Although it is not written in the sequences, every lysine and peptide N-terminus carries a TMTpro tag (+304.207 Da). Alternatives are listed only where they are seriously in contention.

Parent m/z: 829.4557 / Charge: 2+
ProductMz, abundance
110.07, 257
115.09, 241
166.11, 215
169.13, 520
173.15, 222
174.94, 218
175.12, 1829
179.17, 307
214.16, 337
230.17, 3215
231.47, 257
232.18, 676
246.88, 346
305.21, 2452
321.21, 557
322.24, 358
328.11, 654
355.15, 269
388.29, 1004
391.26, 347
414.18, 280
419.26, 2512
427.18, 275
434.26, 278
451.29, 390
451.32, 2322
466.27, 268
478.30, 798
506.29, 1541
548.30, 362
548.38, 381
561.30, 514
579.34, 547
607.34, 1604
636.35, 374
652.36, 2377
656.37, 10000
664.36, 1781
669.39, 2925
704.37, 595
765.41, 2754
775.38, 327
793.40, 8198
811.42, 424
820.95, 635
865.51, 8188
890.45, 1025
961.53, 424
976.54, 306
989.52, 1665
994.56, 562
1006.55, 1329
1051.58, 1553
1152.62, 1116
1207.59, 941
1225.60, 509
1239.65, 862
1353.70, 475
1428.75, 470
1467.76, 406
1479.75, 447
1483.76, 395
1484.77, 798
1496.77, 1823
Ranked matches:
#1 NSTGEPVW(+31.99)K (90%)
Theoretical neutral mass: 1656.8968 Da
Precursor error: +0.0 ppm
Share of listed intensity explained: 60%
Protein: Sec1 family domain-containing protein 1 (Scfd1, Q8BRF7)
Position in protein: 33-41
Species: Mus musculus
Measured neutral mass: 1656.897 Da
Explained peaks: y1 +K (451.32), y2 +W(+31.99) (669.39), y4 +PV (865.51), y5 +E (994.56), y6 +G (1051.58), y7 +T (1152.62), y8 +S (1239.65), b1 +N (419.26), b2 +S (506.29), b3 +T (607.34), b4 +G (664.36), b5 +E (793.40), b6 +P (890.45), b7 +V (989.52), b8 +W(+31.99) (1207.59), y2-NH3 (652.36), y5-H2O (976.54), b5-H2O (775.38), a1 (391.26), a2 (478.30), a3 (579.34), a5 (765.41), a7 (961.53), parent-NH3(2+) (820.95), intact tag (305.21)

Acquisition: Sample from Mus musculus. The sample was digested using trypsin. Note that the instrument was Orbitrap Fusion Lumos.